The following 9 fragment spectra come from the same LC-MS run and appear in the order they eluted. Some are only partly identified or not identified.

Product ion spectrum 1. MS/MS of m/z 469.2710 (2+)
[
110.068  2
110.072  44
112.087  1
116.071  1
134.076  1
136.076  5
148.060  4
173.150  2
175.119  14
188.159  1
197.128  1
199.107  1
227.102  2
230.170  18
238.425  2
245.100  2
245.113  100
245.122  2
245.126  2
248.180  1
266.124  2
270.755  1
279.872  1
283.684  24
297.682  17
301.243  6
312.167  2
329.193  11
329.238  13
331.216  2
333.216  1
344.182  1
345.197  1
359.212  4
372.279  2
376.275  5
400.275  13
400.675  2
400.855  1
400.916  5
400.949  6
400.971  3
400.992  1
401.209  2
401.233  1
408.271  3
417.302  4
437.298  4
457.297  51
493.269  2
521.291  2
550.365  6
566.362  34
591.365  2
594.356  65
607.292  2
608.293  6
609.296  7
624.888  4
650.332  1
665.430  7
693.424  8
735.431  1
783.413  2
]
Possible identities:
1. [TMT6plex]-VAGHVPE (confidence 98%)
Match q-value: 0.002
Protein match: FYVE, RhoGEF and PH domain containing 5 (Fgd5, A0A8I5ZMC4)
Peak identities: {"110.07": "immonium H", "148.06": "y1", "197.13": "internal VP", "227.10": "y2-H2O", "230.17": "whole tag", "245.11": "y2", "266.12": "internal AGH", "297.68": "b4(2+)", "301.24": "a1", "329.24": "b1", "344.18": "y3", "372.28": "a2", "400.28": "b2", "457.30": "b3", "566.36": "a4", "594.36": "b4", "609.30": "y6", "665.43": "a5", "693.42": "b5"}

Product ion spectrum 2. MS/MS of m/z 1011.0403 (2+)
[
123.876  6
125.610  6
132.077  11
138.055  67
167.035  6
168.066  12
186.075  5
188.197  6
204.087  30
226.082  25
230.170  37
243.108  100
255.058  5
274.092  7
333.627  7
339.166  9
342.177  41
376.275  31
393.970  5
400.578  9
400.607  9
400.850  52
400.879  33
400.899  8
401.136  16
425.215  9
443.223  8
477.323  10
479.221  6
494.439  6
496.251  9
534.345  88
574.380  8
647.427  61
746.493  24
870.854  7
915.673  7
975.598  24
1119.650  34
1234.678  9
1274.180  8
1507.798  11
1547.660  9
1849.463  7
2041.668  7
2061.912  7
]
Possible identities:
1. NQVTATTADGSTQVIGTK[TMT6plex] (confidence 99%)
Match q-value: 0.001
Protein match: Dihydrolipoyl dehydrogenase, mitochondrial (Dld, Q6P6R2)
Peak identities: {"226.08": "b2-NH3", "230.17": "whole tag", "243.11": "b2", "342.18": "b3", "376.28": "y1", "425.22": "b4-H2O", "443.22": "b4", "477.32": "y2", "496.25": "b5-H2O", "534.35": "y3", "647.43": "y4", "746.49": "y5", "975.60": "y7", "1119.65": "y9", "1234.68": "y10", "1507.80": "y13"}

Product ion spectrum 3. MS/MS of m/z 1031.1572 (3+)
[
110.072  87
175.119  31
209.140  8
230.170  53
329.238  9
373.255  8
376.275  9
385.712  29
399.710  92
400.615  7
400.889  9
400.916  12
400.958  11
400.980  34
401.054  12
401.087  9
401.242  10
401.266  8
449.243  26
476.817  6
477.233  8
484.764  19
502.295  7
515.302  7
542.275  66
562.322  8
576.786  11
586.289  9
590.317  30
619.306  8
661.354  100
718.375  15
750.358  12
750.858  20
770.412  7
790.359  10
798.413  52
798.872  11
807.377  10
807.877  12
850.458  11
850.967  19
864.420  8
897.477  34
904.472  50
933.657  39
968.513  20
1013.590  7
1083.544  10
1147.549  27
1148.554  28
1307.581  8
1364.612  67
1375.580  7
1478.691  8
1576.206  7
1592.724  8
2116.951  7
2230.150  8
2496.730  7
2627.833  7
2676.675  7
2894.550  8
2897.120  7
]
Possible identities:
1. [TMT6plex]-SC[Carbamidomethyl]IAHVADSTNNNLGC[Carbamidomethyl]GADSVSEEVVR isolated at M+1 (confidence 65%)
2. [TMT6plex]-SC[Carbamidomethyl]IAHVADSTNNN[Deamidated]LGC[Carbamidomethyl]GADSVSEEVVR (confidence 20%)
The extra dalton could be deamidation or an isotope peak.
Protein match: Senataxin (Setx, A0A8I5ZYQ6)
Peak identities (best match): {"110.07": "immonium H", "175.12": "y1", "230.17": "whole tag", "373.26": "y3", "399.71": "b5(2+)", "449.24": "b6(2+)", "477.23": "b2", "484.76": "b7(2+)", "502.30": "y4", "542.28": "b8(2+)", "562.32": "a3", "576.79": "b9-H2O(2+)", "590.32": "b3", "661.35": "b4", "718.38": "y6", "750.36": "b12(2+)", "750.86": "b12(2+) isotope", "770.41": "a5", "798.41": "b5", "798.87": "b13-NH3(2+)", "807.38": "b13(2+)", "807.88": "b13(2+) isotope", "897.48": "b6", "904.47": "y8", "968.51": "b7", "1083.54": "b8", "1147.55": "y11", "1148.55": "y11 isotope", "1307.58": "y12", "1364.61": "y13"}

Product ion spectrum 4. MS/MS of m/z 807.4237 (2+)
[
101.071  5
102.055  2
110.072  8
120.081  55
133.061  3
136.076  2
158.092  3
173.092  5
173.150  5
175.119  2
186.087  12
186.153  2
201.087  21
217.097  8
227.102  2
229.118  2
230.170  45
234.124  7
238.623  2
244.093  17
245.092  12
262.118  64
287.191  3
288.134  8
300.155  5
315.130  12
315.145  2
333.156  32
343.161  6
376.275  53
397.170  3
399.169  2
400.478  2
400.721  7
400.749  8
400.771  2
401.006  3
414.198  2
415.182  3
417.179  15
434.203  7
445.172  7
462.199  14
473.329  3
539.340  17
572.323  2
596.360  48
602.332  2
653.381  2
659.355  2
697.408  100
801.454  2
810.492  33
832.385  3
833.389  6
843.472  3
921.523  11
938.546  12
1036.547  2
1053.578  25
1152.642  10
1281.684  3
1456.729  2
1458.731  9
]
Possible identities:
1. FNAEVDQITGYK[TMT6plex] (confidence 99%)
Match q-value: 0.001
Peak identities: {"101.07": "immonium Q", "102.06": "immonium E", "120.08": "immonium F", "136.08": "immonium Y", "158.09": "internal NA-CO", "173.09": "internal AE-CO", "186.09": "internal NA", "201.09": "internal AE", "229.12": "internal EV", "230.17": "whole tag", "234.12": "a2", "244.09": "internal DQ", "245.09": "b2-NH3", "262.12": "b2", "300.16": "internal AEV", "315.13": "internal NAE", "315.15": "b3-H2O", "333.16": "b3", "343.16": "internal VDQ", "376.28": "y1", "414.20": "internal NAEV", "415.18": "internal AEVD", "434.20": "a4", "445.17": "b4-NH3", "462.20": "b4", "539.34": "y2", "596.36": "y3", "697.41": "y4", "810.49": "y5", "921.52": "y6-NH3", "938.55": "y6", "1036.55": "y7-NH3", "1053.58": "y7", "1152.64": "y8", "1281.68": "y9"}

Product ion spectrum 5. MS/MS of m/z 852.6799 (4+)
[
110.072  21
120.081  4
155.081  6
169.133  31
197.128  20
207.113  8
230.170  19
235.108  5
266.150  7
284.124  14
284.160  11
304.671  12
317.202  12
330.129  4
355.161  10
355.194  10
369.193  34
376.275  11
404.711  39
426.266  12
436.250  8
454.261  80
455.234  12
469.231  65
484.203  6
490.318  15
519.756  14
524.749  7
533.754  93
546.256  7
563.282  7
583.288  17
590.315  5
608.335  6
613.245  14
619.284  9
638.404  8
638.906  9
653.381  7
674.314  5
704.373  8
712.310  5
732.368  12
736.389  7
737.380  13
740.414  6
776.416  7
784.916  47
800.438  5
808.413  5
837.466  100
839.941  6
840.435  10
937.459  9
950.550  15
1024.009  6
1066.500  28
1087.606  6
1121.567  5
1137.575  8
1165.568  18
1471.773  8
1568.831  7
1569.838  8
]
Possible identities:
1. [TMT6plex]-SHPGEAEEVPVSFDQPPEGTHLPSYNK[TMT6plex] isolated at M+1 (confidence 98%)
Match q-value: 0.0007
Protein match: RCSD domain containing 1 (Rcsd1, A0A8I5YCC4)
Peak identities: {"110.07": "immonium H", "120.08": "immonium F", "155.08": "internal PG", "169.13": "internal VP-CO", "197.13": "internal VP", "207.11": "internal SF-CO", "230.17": "whole tag", "235.11": "internal SF", "266.15": "internal PVS-H2O", "284.12": "internal PGE", "284.16": "internal PVS", "304.67": "b4(2+)", "317.20": "b1", "330.13": "internal EAE", "355.16": "internal PGEA", "369.19": "b5(2+)", "376.28": "y1", "404.71": "b6(2+)", "426.27": "a2", "436.25": "b2-H2O", "454.26": "b2", "469.23": "b7(2+)", "484.20": "internal PGEAE", "490.32": "y2", "524.75": "b8-H2O(2+)", "533.75": "b8(2+)", "546.26": "internal PVSFD", "583.29": "b9(2+)", "608.34": "b4", "613.25": "internal PGEAEE", "619.28": "internal PPEGTH", "653.38": "y3", "674.31": "internal PVSFDQ", "736.39": "y11(2+)", "737.38": "b5", "740.41": "y4", "784.92": "y12(2+)", "808.41": "b6", "837.47": "y5", "839.94": "y13-H2O(2+)", "840.44": "y13-NH3(2+)", "937.46": "b7", "950.55": "y6", "1066.50": "b8", "1087.61": "y7", "1121.57": "y18(2+)", "1137.58": "a9", "1165.57": "b9", "1471.77": "y11", "1568.83": "y12", "1569.84": "y12 isotope"}

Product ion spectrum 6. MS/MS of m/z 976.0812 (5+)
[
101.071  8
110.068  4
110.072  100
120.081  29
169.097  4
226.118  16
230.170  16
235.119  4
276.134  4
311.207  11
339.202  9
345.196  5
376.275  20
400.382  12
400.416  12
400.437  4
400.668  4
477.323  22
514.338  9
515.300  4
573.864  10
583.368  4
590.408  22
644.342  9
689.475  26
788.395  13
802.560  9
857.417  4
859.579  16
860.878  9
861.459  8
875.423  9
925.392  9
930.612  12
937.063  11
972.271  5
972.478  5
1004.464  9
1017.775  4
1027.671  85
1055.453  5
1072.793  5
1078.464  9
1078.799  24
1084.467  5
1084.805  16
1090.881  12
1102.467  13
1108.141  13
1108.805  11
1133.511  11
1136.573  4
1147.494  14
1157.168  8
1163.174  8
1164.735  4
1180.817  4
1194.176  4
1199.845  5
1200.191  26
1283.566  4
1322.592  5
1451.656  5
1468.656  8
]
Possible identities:
1. [TMT6plex]-N[Deamidated]GLEGSSEETSFHDESLQDDRDEIENSAFQIHPAGIVLTK[TMT6plex] isolated at M+2 (confidence 90%)
Protein match: Nuclear pore complex protein Nup98-Nup96 (Nup98, P49793)
Peak identities: {"101.07": "immonium Q", "110.07": "immonium H", "120.08": "immonium F", "169.10": "internal PA", "226.12": "internal PAG", "230.17": "whole tag", "235.12": "internal HP", "276.13": "internal FQ", "339.20": "internal PAGI", "345.20": "b1", "376.28": "y1", "477.32": "y2", "514.34": "y8(2+)", "515.30": "b3", "573.86": "y9-H2O(2+)", "590.41": "y3", "644.34": "b4", "689.48": "y4", "788.40": "b6", "802.56": "y5", "857.42": "b7-H2O", "859.58": "y6", "860.88": "b14(2+)", "861.46": "y21(3+)", "875.42": "b7", "925.39": "b15(2+)", "930.61": "y7", "972.27": "parent-NH3(5+)", "972.48": "parent-NH3(5+) isotope", "1004.46": "b8", "1027.67": "y8", "1055.45": "b26(3+)", "1084.47": "b27(3+)", "1084.81": "b27(3+) isotope", "1108.14": "b28(3+)", "1133.51": "b9", "1157.17": "b29(3+)", "1164.74": "y9", "1199.85": "b30(3+)", "1468.66": "b12"}

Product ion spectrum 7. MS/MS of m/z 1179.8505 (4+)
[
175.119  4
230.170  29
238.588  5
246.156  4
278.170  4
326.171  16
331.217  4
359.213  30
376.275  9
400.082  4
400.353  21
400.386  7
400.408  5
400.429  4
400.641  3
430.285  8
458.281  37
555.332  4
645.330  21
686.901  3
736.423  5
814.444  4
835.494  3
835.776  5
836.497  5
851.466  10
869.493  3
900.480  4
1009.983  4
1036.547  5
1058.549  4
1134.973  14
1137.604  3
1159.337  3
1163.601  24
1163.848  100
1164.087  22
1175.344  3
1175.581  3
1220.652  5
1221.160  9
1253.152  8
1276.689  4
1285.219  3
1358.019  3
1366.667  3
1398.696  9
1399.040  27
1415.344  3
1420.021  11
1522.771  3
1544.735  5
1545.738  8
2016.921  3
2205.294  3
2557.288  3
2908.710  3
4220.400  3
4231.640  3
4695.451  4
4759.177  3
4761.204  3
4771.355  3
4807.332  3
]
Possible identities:
1. [TMT6plex]-EVPPPQQPLRPPSPAEDEK[TMT6plex]M[Oxidation]PPYDEETQAIIDAAQEAR isolated at M+2 (confidence 25%)
2. [TMT6plex]-EVPPPQQ[Deamidated]PLRPPSPAEDEK[TMT6plex]M[Oxidation]PPYDEETQAIIDAAQEAR isolated at M+1 (confidence 5%)
3. [TMT6plex]-EVPPPQ[Deamidated]QPLRPPSPAEDEK[TMT6plex]M[Oxidation]PPYDEETQAIIDAAQEAR isolated at M+1 (confidence 5%)
The extra dalton could be deamidation or an isotope peak.
Peak identities (best match): {"175.12": "y1", "230.17": "whole tag", "246.16": "y2", "331.22": "a1", "359.21": "b1", "430.29": "a2", "458.28": "b2", "555.33": "b3", "645.33": "y6", "1398.70": "y13-NH3"}

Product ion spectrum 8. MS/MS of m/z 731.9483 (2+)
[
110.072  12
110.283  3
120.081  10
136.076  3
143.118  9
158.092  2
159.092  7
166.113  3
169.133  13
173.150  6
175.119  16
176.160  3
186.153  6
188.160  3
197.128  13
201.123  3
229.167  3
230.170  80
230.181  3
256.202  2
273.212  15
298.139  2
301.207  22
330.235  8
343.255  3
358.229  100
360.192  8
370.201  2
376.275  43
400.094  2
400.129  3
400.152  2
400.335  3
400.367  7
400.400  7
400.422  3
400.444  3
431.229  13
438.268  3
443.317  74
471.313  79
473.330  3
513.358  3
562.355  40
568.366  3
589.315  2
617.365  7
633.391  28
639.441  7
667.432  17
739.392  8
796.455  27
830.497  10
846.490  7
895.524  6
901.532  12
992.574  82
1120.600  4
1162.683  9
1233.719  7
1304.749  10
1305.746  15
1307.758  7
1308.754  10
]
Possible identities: no confident match

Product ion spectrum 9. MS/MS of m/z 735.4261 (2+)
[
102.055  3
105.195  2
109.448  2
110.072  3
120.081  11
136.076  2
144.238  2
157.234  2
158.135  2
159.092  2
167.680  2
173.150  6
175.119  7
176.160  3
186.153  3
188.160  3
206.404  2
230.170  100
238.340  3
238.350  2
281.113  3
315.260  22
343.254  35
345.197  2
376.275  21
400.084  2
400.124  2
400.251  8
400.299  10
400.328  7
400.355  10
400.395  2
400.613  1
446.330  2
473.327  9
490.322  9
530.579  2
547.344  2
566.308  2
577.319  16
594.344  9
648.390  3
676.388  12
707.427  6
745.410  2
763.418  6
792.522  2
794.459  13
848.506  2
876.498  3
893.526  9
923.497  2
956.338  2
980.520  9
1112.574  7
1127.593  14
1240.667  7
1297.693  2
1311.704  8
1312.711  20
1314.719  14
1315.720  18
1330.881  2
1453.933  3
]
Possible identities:
1. [TMT6plex]-LFGESLW[Dioxidation]K[TMT6plex] (confidence 90%)
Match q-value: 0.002
Protein match: Interferon alpha/beta receptor 2 (Ifnar2, M0R8H7)
Peak identities: {"102.06": "immonium E", "120.08": "immonium F", "159.09": "immonium W", "230.17": "whole tag", "315.26": "a1", "343.25": "b1", "376.28": "y1", "490.32": "b2", "547.34": "b3", "577.32": "y2-NH3", "594.34": "y2", "648.39": "a4", "676.39": "b4", "707.43": "y3", "745.41": "b5-H2O", "763.42": "b5", "794.46": "y4", "848.51": "a6", "876.50": "b6", "923.50": "y5", "980.52": "y6", "1127.59": "y7"}

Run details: The sample was obtained from Rattus norvegicus. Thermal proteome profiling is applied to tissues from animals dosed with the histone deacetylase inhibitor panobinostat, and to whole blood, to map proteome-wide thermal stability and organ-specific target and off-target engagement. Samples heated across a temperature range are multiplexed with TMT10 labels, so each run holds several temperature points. Proteolysis: trypsin. MS instrument: Q Exactive | fragmentation: HCD.